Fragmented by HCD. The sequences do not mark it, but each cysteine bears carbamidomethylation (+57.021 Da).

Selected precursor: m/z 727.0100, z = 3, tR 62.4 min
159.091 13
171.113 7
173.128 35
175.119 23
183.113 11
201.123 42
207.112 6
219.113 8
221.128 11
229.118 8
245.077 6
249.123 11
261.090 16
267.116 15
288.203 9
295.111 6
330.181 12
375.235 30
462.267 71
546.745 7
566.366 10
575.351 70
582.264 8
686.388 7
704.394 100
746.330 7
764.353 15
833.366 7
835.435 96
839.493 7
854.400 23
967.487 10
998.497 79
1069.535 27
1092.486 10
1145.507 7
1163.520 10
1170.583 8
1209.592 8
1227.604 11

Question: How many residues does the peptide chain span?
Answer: Length: 19 residues.

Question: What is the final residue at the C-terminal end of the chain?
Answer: Residue: arginine (R).

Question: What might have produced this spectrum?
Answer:
  TITRDM[Oxidation]STSTAYMELSSLR	90%

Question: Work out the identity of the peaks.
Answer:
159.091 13 none
171.113 7 none
173.128 35 internal LS-28
175.119 23 y1
183.113 11 internal LS-18
201.123 42 internal LS
207.112 6 none
219.113 8 none
221.128 11 none
229.118 8 none
245.077 6 none
249.123 11 none
261.090 16 internal ME
267.116 15 internal YM-28
288.203 9 y2
295.111 6 internal YM
330.181 12 none
375.235 30 y3
462.267 71 y4
546.745 7 none
566.366 10 none
575.351 70 y5
582.264 8 none
686.388 7 y6-18
704.394 100 y6
746.330 7 none
764.353 15 none
833.366 7 none
835.435 96 y7
839.493 7 none
854.400 23 none
967.487 10 none
998.497 79 y8
1069.535 27 y9
1092.486 10 none
1145.507 7 none
1163.520 10 none
1170.583 8 y10
1209.592 8 none
1227.604 11 none

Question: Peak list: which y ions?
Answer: y1, y2, y3, y4, y5, y6, y7, y8, y9 and y10.